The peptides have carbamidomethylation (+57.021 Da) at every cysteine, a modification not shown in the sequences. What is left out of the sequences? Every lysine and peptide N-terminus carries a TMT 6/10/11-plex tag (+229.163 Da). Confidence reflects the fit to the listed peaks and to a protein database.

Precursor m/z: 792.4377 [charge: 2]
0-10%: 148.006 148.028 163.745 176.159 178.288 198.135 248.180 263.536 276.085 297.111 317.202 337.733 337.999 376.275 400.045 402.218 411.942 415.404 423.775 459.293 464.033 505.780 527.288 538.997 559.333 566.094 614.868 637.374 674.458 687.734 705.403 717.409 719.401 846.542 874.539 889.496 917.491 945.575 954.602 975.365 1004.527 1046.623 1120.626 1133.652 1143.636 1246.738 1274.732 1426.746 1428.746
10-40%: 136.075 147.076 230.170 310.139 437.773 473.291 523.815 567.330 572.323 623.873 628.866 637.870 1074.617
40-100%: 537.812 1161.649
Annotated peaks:
* 147.076 = y1 +Q
* 310.139 = y2 +Y
* 317.202 = b1 +S
* 674.458 = b2 +K
* 874.539 = b4 +AE
* 945.575 = b5 +A
* 473.291 = b5(2+)
* 1074.617 = b6 +E
* 537.812 = b6(2+)
* 1161.649 = b7 +S
* 1274.732 = b8 +L
* 637.870 = b8(2+)
* 719.401 = b9(2+) +Y
* 1143.636 = b7-18
* 572.323 = b7-18(2+)
* 628.866 = b8-18(2+)
* 846.542 = a4
* 1046.623 = a6
* 1133.652 = a7
* 1246.738 = a8
* 136.075 = immonium Y
* 230.170 = tag ion
Suggested sequence: SKAEAESLYQ (99%)
Chemical formula: C64[13C]8H116N14[15N]2O23
Calculated mass: 1582.8608 Da
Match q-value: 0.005
Taxon: Homo sapiens
Peptide ends: one end was not made by the enzyme

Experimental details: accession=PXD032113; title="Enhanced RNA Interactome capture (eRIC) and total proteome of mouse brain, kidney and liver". Sample species: Mus musculus. Conditions of this sample: strain: C57BL/6J; genotype: wild type. The digesting enzyme was trypsin. What were the spectra measured on? Orbitrap Fusion Lumos.